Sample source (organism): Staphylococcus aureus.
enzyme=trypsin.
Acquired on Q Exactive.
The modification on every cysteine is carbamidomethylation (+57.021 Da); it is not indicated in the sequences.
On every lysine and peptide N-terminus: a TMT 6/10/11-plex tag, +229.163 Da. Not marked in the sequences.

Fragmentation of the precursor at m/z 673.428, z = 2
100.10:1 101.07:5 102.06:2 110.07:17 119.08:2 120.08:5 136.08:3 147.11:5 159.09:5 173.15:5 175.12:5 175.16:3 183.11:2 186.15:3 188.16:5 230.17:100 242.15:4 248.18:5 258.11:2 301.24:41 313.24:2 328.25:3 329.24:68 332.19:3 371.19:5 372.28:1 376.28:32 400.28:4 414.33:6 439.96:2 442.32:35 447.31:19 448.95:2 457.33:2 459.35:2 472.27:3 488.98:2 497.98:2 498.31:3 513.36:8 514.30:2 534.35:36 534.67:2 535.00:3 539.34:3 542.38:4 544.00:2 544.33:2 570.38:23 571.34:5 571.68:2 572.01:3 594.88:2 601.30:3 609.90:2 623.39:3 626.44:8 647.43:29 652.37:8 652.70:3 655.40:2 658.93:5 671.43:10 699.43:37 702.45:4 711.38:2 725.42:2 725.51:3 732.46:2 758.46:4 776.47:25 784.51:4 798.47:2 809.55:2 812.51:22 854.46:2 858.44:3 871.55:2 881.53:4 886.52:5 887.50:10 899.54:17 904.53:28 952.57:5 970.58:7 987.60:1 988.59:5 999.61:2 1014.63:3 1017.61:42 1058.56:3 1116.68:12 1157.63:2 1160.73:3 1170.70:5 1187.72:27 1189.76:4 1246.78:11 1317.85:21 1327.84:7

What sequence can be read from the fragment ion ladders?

The precursor sits at m/z 673.428 with charge 2+, so the neutral mass is 1344.841 Da.

y ladder, starting at 19.018 for water plus a proton, read from the C-terminus:
y1 376.28: +357.26 = K(+229.16)
y2 447.31: +71.03 = A
y3 534.35: +87.04 = S
y4 647.43: +113.08 = L/I
y5 776.47: +129.04 = E
y6 904.53: +128.06 = Q
y7 1017.61: +113.08 = L/I
Whole peptide (MH+) minus the last y ion: 328.24 = V with the terminal +229.16

The b-ion series, read from the N-terminus, with a start of 1.007 (one proton):
b1 329.24: +328.23 = V with the terminal +229.16
b2 442.32: +113.08 = L/I
b3 570.38: +128.06 = Q
b4 699.43: +129.05 = E
b5 812.51: +113.08 = L/I
b6 899.54: +87.03 = S
b7 970.58: +71.04 = A
Step from the final b ion to the whole peptide (MH+ - H2O): 357.26 = K(+229.16)

The matched peptide reads VIQELSAK and has a calculated mass of 1344.838 Da. The ladders do not distinguish L from I.

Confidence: secure
Peak assignments: 376.28 (y1); 447.31 (y2); 534.35 (y3); 647.43 (y4); 776.47 (y5); 904.53 (y6); 1017.61 (y7); 329.24 (b1); 442.32 (b2); 570.38 (b3); 699.43 (b4); 812.51 (b5); 899.54 (b6); 970.58 (b7); 758.46 (y5-18); 886.52 (y6-18); 887.50 (y6-17); 999.61 (y7-18); 881.53 (b6-18); 952.57 (b7-18); 301.24 (a1); 414.33 (a2); 542.38 (a3); 671.43 (a4); 784.51 (a5); 871.55 (a6); 242.15 (internal IQ); 258.11 (internal QE); 371.19 (internal IQE); 101.07 (immonium Q); 102.06 (immonium E); 230.17 (whole tag)